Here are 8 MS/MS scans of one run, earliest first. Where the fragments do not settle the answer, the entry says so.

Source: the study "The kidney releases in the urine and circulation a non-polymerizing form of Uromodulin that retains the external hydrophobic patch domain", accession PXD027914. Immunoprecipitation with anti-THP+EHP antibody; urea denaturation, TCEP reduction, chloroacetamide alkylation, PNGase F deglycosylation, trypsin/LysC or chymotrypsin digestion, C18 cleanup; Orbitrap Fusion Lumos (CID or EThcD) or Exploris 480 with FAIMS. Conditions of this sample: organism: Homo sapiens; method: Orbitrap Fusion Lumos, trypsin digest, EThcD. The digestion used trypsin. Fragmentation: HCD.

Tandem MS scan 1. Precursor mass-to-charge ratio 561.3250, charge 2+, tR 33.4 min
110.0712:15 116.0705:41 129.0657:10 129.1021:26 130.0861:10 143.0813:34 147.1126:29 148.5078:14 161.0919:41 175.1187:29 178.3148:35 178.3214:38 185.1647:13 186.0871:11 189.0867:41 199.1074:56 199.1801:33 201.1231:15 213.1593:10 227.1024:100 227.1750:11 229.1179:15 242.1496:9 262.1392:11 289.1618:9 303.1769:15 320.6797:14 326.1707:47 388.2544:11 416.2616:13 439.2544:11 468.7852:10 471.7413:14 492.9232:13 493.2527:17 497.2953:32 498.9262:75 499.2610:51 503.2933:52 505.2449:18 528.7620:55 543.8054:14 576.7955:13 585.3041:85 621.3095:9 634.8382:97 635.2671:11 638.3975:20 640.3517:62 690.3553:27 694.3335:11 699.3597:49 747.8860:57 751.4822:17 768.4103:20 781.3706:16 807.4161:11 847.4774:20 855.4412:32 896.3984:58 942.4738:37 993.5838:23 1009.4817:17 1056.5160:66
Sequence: GAGGGALHLLQK
Certainty: probable, 90%
Calculated mass: 1120.6353 Da; Neutral mass: 1120.635 Da
Labelled peaks:
110.0712 15 imm H
116.0705 41 ?
129.0657 10 b2
129.1021 26 y1-H2O
130.0861 10 y1-NH3
143.0813 34 ?
147.1126 29 y1
148.5078 14 ?
161.0919 41 ?
175.1187 29 ?
178.3148 35 ?
178.3214 38 ?
185.1647 13 ?
186.0871 11 b3
189.0867 41 ?
199.1074 56 ?
199.1801 33 ?
201.1231 15 ?
213.1593 10 ?
227.1024 100 ?
227.1750 11 ?
229.1179 15 ?
242.1496 9 ?
262.1392 11 ?
289.1618 9 ?
303.1769 15 ?
320.6797 14 ?
326.1707 47 ?
388.2544 11 y3
416.2616 13 ?
439.2544 11 ?
468.7852 10 y9^2+
471.7413 14 ?
492.9232 13 ?
493.2527 17 ?
497.2953 32 y10^2+
498.9262 75 ?
499.2610 51 ?
503.2933 52 ?
505.2449 18 ?
528.7620 55 ?
543.8054 14 ?
576.7955 13 ?
585.3041 85 ?
621.3095 9 b8
634.8382 97 ?
635.2671 11 ?
638.3975 20 y5
640.3517 62 ?
690.3553 27 ?
694.3335 11 ?
699.3597 49 ?
747.8860 57 ?
751.4822 17 y6
768.4103 20 ?
781.3706 16 ?
807.4161 11 ?
847.4774 20 b10
855.4412 32 ?
896.3984 58 ?
942.4738 37 ?
993.5838 23 y10
1009.4817 17 ?
1056.5160 66 ?

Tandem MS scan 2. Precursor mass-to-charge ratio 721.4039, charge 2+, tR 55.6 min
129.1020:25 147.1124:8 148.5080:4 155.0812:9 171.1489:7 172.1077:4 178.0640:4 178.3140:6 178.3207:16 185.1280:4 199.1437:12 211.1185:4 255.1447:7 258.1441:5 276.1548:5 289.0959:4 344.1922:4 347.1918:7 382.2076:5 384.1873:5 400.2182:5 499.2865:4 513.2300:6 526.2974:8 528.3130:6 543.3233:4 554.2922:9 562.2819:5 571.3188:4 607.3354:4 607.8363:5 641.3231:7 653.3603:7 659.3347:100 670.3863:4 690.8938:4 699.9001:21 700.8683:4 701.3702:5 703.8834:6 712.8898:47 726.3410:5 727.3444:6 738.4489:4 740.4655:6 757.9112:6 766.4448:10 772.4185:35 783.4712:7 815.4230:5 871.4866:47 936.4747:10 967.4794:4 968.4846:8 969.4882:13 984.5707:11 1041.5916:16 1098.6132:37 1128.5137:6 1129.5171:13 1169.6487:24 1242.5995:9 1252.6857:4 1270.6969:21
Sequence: [+43.0058]-KTAGGIVLPGSAAEK
Certainty: probable, 85%
Could also be: K[+43.0058]TAGGIVLPGSAAEK [outside chance, 5%]
Calculated mass: 1440.7936 Da; Neutral mass: 1440.793 Da
Labelled peaks (top candidate):
129.1020 25 y1-H2O
147.1124 8 y1
148.5080 4 ?
155.0812 9 int(PG)
171.1489 7 ?
172.1077 4 b1
178.0640 4 ?
178.3140 6 ?
178.3207 16 ?
185.1280 4 ?
199.1437 12 ?
211.1185 4 ?
255.1447 7 b2-H2O
258.1441 5 y2-H2O
276.1548 5 y2
289.0959 4 ?
344.1922 4 b3
347.1918 7 y3
382.2076 5 ?
384.1873 5 b4-NH3
400.2182 5 y4-H2O
499.2865 4 ?
513.2300 6 int(PGSAAE)
526.2974 8 ?
528.3130 6 ?
543.3233 4 a6
554.2922 9 b6-NH3
562.2819 5 y6
571.3188 4 b6
607.3354 4 ?
607.8363 5 ?
641.3231 7 y7-H2O
653.3603 7 b7-NH3
659.3347 100 y7
670.3863 4 b7
690.8938 4 ?
699.9001 21 ?
700.8683 4 ?
701.3702 5 ?
703.8834 6 ?
712.8898 47 precursor-NH3^2+
726.3410 5 ?
727.3444 6 ?
738.4489 4 ?
740.4655 6 ?
757.9112 6 ?
766.4448 10 b8-NH3
772.4185 35 y8
783.4712 7 b8
815.4230 5 ?
871.4866 47 y9
936.4747 10 ?
967.4794 4 ?
968.4846 8 ?
969.4882 13 ?
984.5707 11 y10
1041.5916 16 y11
1098.6132 37 y12
1128.5137 6 ?
1129.5171 13 ?
1169.6487 24 y13
1242.5995 9 ?
1252.6857 4 y14-H2O
1270.6969 21 y14

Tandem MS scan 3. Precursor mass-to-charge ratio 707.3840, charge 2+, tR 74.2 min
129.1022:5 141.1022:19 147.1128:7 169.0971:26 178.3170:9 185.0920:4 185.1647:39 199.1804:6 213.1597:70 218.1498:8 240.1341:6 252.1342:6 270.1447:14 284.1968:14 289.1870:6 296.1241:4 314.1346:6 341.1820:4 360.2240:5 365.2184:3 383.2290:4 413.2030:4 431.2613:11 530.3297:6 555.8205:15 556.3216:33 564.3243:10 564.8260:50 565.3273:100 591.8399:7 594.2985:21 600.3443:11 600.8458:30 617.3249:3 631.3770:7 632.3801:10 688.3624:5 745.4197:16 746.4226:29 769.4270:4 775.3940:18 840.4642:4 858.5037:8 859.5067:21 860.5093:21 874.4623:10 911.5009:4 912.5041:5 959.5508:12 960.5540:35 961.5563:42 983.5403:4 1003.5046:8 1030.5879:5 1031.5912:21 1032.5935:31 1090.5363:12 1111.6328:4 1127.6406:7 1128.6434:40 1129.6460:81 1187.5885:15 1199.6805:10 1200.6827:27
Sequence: LLPSEVSAEAIER
Certainty: probable, 90%
Calculated mass: 1412.7511 Da; Neutral mass: 1412.753 Da
Labelled peaks:
129.1022 5 ?
141.1022 19 ?
147.1128 7 ?
169.0971 26 ?
178.3170 9 ?
185.0920 4 ?
185.1647 39 ?
199.1804 6 a2
213.1597 70 ?
218.1498 8 ?
240.1341 6 ?
252.1342 6 ?
270.1447 14 ?
284.1968 14 ?
289.1870 6 ?
296.1241 4 ?
314.1346 6 ?
341.1820 4 ?
360.2240 5 ?
365.2184 3 ?
383.2290 4 ?
413.2030 4 ?
431.2613 11 ?
530.3297 6 ?
555.8205 15 ?
556.3216 33 ?
564.3243 10 ?
564.8260 50 ?
565.3273 100 ?
591.8399 7 ?
594.2985 21 y11^2+
600.3443 11 ?
600.8458 30 ?
617.3249 3 y5
631.3770 7 ?
632.3801 10 ?
688.3624 5 y6
745.4197 16 ?
746.4226 29 ?
769.4270 4 ?
775.3940 18 y7
840.4642 4 ?
858.5037 8 ?
859.5067 21 ?
860.5093 21 ?
874.4623 10 y8
911.5009 4 ?
912.5041 5 ?
959.5508 12 ?
960.5540 35 ?
961.5563 42 ?
983.5403 4 ?
1003.5046 8 y9
1030.5879 5 ?
1031.5912 21 ?
1032.5935 31 ?
1090.5363 12 y10
1111.6328 4 ?
1127.6406 7 ?
1128.6434 40 ?
1129.6460 81 ?
1187.5885 15 y11
1199.6805 10 ?
1200.6827 27 ?

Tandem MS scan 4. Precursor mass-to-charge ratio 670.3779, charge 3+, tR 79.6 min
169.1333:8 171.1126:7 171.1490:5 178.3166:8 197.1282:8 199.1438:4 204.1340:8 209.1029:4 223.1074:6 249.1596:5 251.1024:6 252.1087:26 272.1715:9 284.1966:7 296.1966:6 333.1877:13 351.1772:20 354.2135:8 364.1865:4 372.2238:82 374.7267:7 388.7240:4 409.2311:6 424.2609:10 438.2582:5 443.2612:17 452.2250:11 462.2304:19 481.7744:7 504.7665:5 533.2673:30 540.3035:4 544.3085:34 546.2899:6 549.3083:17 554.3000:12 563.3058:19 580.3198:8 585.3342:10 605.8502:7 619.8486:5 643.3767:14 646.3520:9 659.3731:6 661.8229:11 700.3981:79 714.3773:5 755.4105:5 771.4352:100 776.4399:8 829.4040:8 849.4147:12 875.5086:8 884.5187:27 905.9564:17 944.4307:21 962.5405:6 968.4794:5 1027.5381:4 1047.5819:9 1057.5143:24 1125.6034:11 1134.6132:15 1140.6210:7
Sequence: [+43.0058]-AHVTKPVVSYIAGVTAPAGK
Certainty: probable, 85%
Calculated mass: 2008.1106 Da; Neutral mass: 2008.112 Da
Labelled peaks:
169.1333 8 int(PV-CO)
171.1126 7 ?
171.1490 5 int(VV-CO)
178.3166 8 ?
197.1282 8 int(PV)
199.1438 4 int(VV)
204.1340 8 y2
209.1029 4 ?
223.1074 6 int(SY-CO)
249.1596 5 ?
251.1024 6 int(SY)
252.1087 26 b2
272.1715 9 ?
284.1966 7 ?
296.1966 6 int(PVV)
333.1877 13 ?
351.1772 20 b3
354.2135 8 y4-H2O
364.1865 4 int(SYI)
372.2238 82 y4
374.7267 7 ?
388.7240 4 b7^2+
409.2311 6 ?
424.2609 10 ?
438.2582 5 b8^2+
443.2612 17 y5
452.2250 11 b4
462.2304 19 ?
481.7744 7 b9^2+
504.7665 5 ?
533.2673 30 ?
540.3035 4 ?
544.3085 34 y6
546.2899 6 int(PVVSY)
549.3083 17 ?
554.3000 12 b10-H2O^2+
563.3058 19 b10^2+
580.3198 8 b5
585.3342 10 ?
605.8502 7 ?
619.8486 5 b11^2+
643.3767 14 y7
646.3520 9 ?
659.3731 6 int(PVVSYI)
661.8229 11 ?
700.3981 79 y8
714.3773 5 ?
755.4105 5 ?
771.4352 100 y9
776.4399 8 b7
829.4040 8 ?
849.4147 12 ?
875.5086 8 b8
884.5187 27 y10
905.9564 17 ?
944.4307 21 ?
962.5405 6 b9
968.4794 5 ?
1027.5381 4 ?
1047.5819 9 y11
1057.5143 24 ?
1125.6034 11 b10
1134.6132 15 y12
1140.6210 7 ?

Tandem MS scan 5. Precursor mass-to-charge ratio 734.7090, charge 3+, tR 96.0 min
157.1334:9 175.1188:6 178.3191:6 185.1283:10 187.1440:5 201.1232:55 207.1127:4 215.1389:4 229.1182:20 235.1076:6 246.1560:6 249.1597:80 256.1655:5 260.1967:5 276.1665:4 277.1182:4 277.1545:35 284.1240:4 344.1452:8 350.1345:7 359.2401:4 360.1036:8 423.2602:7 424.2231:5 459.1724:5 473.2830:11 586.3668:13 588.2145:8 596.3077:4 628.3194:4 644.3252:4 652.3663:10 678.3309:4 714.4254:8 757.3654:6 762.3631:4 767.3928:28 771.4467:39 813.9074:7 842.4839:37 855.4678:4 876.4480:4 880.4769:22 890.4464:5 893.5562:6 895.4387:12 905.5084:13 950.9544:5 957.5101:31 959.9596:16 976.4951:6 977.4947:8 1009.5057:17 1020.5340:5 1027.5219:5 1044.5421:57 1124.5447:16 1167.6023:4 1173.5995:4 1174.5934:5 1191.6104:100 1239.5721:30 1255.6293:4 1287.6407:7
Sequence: ALVEYLSAHLDKLDEDSQR
Certainty: favoured, 80%
Neutral mass: 2201.105 Da
Labelled peaks:
157.1334 9 a2
175.1188 6 y1
178.3191 6 ?
185.1283 10 b2
187.1440 5 ?
201.1232 55 ?
207.1127 4 ?
215.1389 4 ?
229.1182 20 ?
235.1076 6 ?
246.1560 6 ?
249.1597 80 ?
256.1655 5 ?
260.1967 5 ?
276.1665 4 ?
277.1182 4 ?
277.1545 35 ?
284.1240 4 ?
344.1452 8 ?
350.1345 7 ?
359.2401 4 ?
360.1036 8 ?
423.2602 7 ?
424.2231 5 ?
459.1724 5 ?
473.2830 11 ?
586.3668 13 ?
588.2145 8 ?
596.3077 4 ?
628.3194 4 ?
644.3252 4 ?
652.3663 10 ?
678.3309 4 y11^2+
714.4254 8 ?
757.3654 6 y13^2+
762.3631 4 ?
767.3928 28 ?
771.4467 39 ?
813.9074 7 y14^2+
842.4839 37 ?
855.4678 4 ?
876.4480 4 ?
880.4769 22 ?
890.4464 5 ?
893.5562 6 ?
895.4387 12 y15^2+
905.5084 13 ?
950.9544 5 y16-H2O^2+
957.5101 31 ?
959.9596 16 y16^2+
976.4951 6 ?
977.4947 8 ?
1009.5057 17 ?
1020.5340 5 ?
1027.5219 5 ?
1044.5421 57 ?
1124.5447 16 ?
1167.6023 4 ?
1173.5995 4 ?
1174.5934 5 ?
1191.6104 100 ?
1239.5721 30 ?
1255.6293 4 ?
1287.6407 7 ?

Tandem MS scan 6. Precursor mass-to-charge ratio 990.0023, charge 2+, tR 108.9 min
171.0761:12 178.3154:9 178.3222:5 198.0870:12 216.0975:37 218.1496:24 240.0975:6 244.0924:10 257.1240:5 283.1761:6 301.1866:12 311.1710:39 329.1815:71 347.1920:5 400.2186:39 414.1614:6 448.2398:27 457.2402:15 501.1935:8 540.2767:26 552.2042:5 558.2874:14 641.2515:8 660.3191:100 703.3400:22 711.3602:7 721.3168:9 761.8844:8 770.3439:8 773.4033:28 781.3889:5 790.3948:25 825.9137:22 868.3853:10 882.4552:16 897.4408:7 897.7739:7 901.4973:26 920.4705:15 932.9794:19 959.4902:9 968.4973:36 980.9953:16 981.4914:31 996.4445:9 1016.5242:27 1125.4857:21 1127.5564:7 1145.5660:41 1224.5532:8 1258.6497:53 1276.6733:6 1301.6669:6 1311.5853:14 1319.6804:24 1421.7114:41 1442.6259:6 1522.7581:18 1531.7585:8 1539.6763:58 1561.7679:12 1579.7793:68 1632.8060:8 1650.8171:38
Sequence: [+43.0058]-ATLAGTYLEDKLPDTEAK
Certainty: probable, 85%
Calculated mass: 1977.9895 Da; Neutral mass: 1977.990 Da
Labelled peaks:
171.0761 12 ?
178.3154 9 ?
178.3222 5 ?
198.0870 12 b2-H2O
216.0975 37 b2
218.1496 24 y2
240.0975 6 ?
244.0924 10 ?
257.1240 5 ?
283.1761 6 ?
301.1866 12 a3
311.1710 39 b3-H2O
329.1815 71 b3
347.1920 5 y3
400.2186 39 b4
414.1614 6 ?
448.2398 27 y4
457.2402 15 b5
501.1935 8 ?
540.2767 26 b6-H2O
552.2042 5 ?
558.2874 14 b6
641.2515 8 ?
660.3191 100 y6
703.3400 22 b7-H2O
711.3602 7 y12^2+
721.3168 9 ?
761.8844 8 y13^2+
770.3439 8 ?
773.4033 28 y7
781.3889 5 y14-H2O^2+
790.3948 25 y14^2+
825.9137 22 y15^2+
868.3853 10 ?
882.4552 16 y16^2+
897.4408 7 ?
897.7739 7 ?
901.4973 26 y8
920.4705 15 ?
932.9794 19 y17^2+
959.4902 9 ?
968.4973 36 ?
980.9953 16 precursor-H2O^2+
981.4914 31 precursor-NH3^2+
996.4445 9 ?
1016.5242 27 y9
1125.4857 21 ?
1127.5564 7 y10-H2O
1145.5660 41 y10
1224.5532 8 ?
1258.6497 53 y11
1276.6733 6 ?
1301.6669 6 b12-H2O
1311.5853 14 ?
1319.6804 24 b12
1421.7114 41 y12
1442.6259 6 ?
1522.7581 18 y13
1531.7585 8 b14
1539.6763 58 ?
1561.7679 12 y14-H2O
1579.7793 68 y14
1632.8060 8 b15
1650.8171 38 y15

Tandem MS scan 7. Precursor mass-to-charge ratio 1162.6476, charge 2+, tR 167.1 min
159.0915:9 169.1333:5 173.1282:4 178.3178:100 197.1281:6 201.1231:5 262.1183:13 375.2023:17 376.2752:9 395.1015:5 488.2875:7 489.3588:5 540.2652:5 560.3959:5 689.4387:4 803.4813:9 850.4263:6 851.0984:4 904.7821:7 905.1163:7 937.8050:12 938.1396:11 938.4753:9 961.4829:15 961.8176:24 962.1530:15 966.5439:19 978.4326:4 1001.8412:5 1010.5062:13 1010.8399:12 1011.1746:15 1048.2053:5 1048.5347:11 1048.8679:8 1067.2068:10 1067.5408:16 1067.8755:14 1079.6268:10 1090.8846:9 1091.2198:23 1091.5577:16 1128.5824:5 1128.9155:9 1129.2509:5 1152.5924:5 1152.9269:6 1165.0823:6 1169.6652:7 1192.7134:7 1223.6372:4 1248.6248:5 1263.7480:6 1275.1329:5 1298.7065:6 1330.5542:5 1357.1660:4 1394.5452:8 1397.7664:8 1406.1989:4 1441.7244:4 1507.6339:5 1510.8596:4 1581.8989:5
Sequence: LLDSEALAIVEGAIQVADLQVR at M+1
Certainty: uncertain, 60%
Neutral mass: 2323.281 Da (M+1 peak)
Labelled peaks:
159.0915 9 ?
169.1333 5 ?
173.1282 4 ?
178.3178 100 ?
197.1281 6 ?
201.1231 5 ?
262.1183 13 ?
375.2023 17 ?
376.2752 9 ?
395.1015 5 ?
488.2875 7 ?
489.3588 5 ?
540.2652 5 b5-H2O
560.3959 5 ?
689.4387 4 ?
803.4813 9 ?
850.4263 6 ?
851.0984 4 ?
904.7821 7 ?
905.1163 7 ?
937.8050 12 ?
938.1396 11 ?
938.4753 9 ?
961.4829 15 ?
961.8176 24 ?
962.1530 15 ?
966.5439 19 ?
978.4326 4 ?
1001.8412 5 ?
1010.5062 13 ?
1010.8399 12 ?
1011.1746 15 ?
1048.2053 5 ?
1048.5347 11 ?
1048.8679 8 ?
1067.2068 10 ?
1067.5408 16 ?
1067.8755 14 ?
1079.6268 10 ?
1090.8846 9 ?
1091.2198 23 ?
1091.5577 16 ?
1128.5824 5 ?
1128.9155 9 ?
1129.2509 5 ?
1152.5924 5 ?
1152.9269 6 ?
1165.0823 6 ?
1169.6652 7 y11
1192.7134 7 ?
1223.6372 4 ?
1248.6248 5 ?
1263.7480 6 ?
1275.1329 5 ?
1298.7065 6 y12
1330.5542 5 ?
1357.1660 4 ?
1394.5452 8 ?
1397.7664 8 y13
1406.1989 4 ?
1441.7244 4 ?
1507.6339 5 ?
1510.8596 4 y14
1581.8989 5 y15

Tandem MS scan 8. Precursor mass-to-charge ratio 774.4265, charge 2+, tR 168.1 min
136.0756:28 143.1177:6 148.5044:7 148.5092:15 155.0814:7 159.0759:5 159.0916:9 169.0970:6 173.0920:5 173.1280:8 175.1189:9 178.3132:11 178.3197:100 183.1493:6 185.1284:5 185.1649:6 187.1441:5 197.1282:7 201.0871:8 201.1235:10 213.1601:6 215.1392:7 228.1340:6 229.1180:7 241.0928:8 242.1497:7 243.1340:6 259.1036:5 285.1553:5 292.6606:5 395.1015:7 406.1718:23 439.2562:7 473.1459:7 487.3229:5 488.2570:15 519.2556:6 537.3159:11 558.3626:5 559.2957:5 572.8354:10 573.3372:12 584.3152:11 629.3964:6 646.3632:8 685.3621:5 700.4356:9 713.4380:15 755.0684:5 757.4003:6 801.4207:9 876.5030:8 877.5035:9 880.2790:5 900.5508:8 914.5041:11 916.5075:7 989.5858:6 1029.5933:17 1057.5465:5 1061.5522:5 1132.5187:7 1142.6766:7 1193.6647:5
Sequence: [+43.0058]-TNFLETVAAALNLK
Certainty: probable, 90%
Calculated mass: 1546.8355 Da; Neutral mass: 1546.838 Da
Labelled peaks:
136.0756 28 ?
143.1177 6 ?
148.5044 7 ?
148.5092 15 ?
155.0814 7 ?
159.0759 5 ?
159.0916 9 ?
169.0970 6 ?
173.0920 5 ?
173.1280 8 ?
175.1189 9 ?
178.3132 11 ?
178.3197 100 ?
183.1493 6 ?
185.1284 5 ?
185.1649 6 ?
187.1441 5 ?
197.1282 7 ?
201.0871 8 ?
201.1235 10 ?
213.1601 6 ?
215.1392 7 ?
228.1340 6 ?
229.1180 7 ?
241.0928 8 b2-H2O
242.1497 7 ?
243.1340 6 ?
259.1036 5 b2
285.1553 5 ?
292.6606 5 ?
395.1015 7 ?
406.1718 23 b3
439.2562 7 ?
473.1459 7 ?
487.3229 5 y4
488.2570 15 ?
519.2556 6 b4
537.3159 11 ?
558.3626 5 y5
559.2957 5 ?
572.8354 10 ?
573.3372 12 ?
584.3152 11 ?
629.3964 6 y6
646.3632 8 ?
685.3621 5 ?
700.4356 9 y7
713.4380 15 ?
755.0684 5 ?
757.4003 6 ?
801.4207 9 ?
876.5030 8 ?
877.5035 9 ?
880.2790 5 ?
900.5508 8 y9
914.5041 11 ?
916.5075 7 ?
989.5858 6 ?
1029.5933 17 y10
1057.5465 5 ?
1061.5522 5 ?
1132.5187 7 ?
1142.6766 7 y11
1193.6647 5 ?